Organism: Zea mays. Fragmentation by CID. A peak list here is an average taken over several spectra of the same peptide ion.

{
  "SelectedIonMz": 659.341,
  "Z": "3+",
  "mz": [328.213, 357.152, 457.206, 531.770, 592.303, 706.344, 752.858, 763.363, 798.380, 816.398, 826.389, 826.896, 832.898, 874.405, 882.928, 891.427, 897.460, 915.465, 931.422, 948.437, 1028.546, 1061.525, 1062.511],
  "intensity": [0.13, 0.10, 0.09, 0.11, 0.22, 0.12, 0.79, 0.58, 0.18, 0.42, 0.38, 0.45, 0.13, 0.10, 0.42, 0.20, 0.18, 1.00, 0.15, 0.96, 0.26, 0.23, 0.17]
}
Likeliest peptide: KSPLSSDTVIGQGNTSAWK, 90%
Modifications: none
Elemental formula: C85H138N24O30
Share of listed intensity explained: 66%
Order not fixed by the main ion series: K1-T8, T15-K19
Interpreted peaks: int. GQGN (357.15) | y5 (592.30) | y6 (706.34) | y7 (763.36) | b8-H2O (798.38) | b8 (816.40) | y8-NH3 (874.41) | y8 (891.43) | b9-H2O (897.46) | b9 (915.47) | y9-NH3 (931.42) | y9 (948.44) | b10 (1028.55) | y10 (1061.53) | y10 M+1 (1062.51)